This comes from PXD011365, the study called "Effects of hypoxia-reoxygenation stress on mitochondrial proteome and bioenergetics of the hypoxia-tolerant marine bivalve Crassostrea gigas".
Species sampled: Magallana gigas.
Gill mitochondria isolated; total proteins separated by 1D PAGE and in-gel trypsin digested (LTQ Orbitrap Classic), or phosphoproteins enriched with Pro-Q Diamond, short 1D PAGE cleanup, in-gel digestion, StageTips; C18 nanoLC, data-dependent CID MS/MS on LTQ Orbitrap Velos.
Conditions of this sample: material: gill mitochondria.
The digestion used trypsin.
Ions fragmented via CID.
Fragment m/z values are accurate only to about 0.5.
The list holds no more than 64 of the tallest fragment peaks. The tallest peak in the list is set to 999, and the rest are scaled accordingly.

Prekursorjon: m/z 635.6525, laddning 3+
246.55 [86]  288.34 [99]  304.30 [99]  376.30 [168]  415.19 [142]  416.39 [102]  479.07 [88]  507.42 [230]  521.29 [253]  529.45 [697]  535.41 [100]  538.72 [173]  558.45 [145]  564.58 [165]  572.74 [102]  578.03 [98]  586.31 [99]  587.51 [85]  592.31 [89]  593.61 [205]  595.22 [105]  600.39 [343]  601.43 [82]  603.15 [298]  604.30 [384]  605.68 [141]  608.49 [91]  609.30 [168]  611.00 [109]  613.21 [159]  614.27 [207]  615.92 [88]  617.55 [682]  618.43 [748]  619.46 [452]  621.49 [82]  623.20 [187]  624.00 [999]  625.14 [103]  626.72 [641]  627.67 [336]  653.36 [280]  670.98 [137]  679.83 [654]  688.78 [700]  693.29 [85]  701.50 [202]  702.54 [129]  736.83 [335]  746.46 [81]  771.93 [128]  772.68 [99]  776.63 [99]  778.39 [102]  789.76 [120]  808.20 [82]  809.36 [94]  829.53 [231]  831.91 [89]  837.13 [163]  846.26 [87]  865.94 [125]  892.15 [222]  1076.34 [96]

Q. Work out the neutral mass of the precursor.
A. Applying (m/z − 1.00728) × 3 yields 1903.936 Da.

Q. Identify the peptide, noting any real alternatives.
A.
  LTEASEM(+15.99)NPSQTALQLR | 0.99

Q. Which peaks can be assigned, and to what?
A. y2 (288.34), y4 (529.45), y5 (600.39), y6 (701.50), y7 (829.53), y9^2 (507.42), y10^2 (564.58), y15^2 (846.26), b7 (778.39), b10^2 (538.72), b12^2 (653.36), b13^2 (688.78), b15^2 (809.36), b16^2 (865.94), b13-18^2 (679.83), y5 iso1 (601.43)

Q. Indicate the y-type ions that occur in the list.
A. y2, y4, y5, y6, y7, y9, y10 and y15.

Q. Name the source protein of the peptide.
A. Fibropellin-1 (A0A8W8JHD7), residues 582 to 598.

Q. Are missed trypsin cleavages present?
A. Count: 0.